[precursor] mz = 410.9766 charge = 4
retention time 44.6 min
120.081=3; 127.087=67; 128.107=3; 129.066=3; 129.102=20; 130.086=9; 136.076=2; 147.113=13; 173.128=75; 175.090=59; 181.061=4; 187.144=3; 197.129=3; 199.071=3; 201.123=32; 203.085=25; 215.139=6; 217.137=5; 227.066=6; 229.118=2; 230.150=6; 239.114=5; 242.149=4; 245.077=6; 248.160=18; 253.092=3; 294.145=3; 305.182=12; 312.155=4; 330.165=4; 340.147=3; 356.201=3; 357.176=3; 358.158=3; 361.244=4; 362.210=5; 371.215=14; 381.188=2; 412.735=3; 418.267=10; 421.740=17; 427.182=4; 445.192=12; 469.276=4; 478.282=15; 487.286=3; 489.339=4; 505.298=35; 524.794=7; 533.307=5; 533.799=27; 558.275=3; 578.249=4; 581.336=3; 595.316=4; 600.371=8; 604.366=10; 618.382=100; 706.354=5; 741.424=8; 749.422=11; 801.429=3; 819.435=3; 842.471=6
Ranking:
1. SLEDLQLTHN(+0.98)KITK: very strong, 99%
Calculated monoisotopic mass: 1639.8781 Da
Backbone bonds with an ion: 12 of 13
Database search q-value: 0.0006
From protein: Lumican (LUM, P51884)
Precursor neutral mass: 1639.877 Da
Order not fixed by the main ion series: S1-L2
What each peak is: y1-H2O at 129.10 | y1-NH3 at 130.09 | y1 at 147.11 | a2 at 173.13 | b2 at 201.12 | y2-H2O at 230.15 | y2 at 248.16 | b3-H2O at 312.16 | b3 at 330.17 | internal LED-H2O at 340.15 | internal DLQ at 357.18 | internal LED at 358.16 | y3 at 361.24 | y6-H2O²⁺ at 362.21 | y6²⁺ at 371.22 | internal HN(+0.98)K at 381.19 | y7-H2O²⁺ at 412.74 | y7²⁺ at 421.74 | b4-H2O at 427.18 | b4 at 445.19 | y8-H2O²⁺ at 469.28 | y8²⁺ at 478.28 | y4 at 489.34 | y9-H2O²⁺ at 533.31 | y9-NH3²⁺ at 533.80 | b5 at 558.28 | y5 at 604.37 | y6 at 741.42 | y7 at 842.47

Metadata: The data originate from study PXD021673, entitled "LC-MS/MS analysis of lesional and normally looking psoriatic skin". Source organism: Homo sapiens. Label-free proteomics of skin biopsies comparing lesional and normally looking (uninvolved) skin of plaque psoriasis patients with skin of healthy volunteers. Each patient gave a paired lesional and uninvolved biopsy; volunteers gave one biopsy each (5 per group). Differentially expressed proteins were examined for metabolic changes and estrogen-responsive proteins. Sample details: material: healthy skin; clinical group: healthy volunteer. Cleavage enzyme: trypsin. Tandem mass spectra were obtained on Q Exactive by means of HCD fragmentation.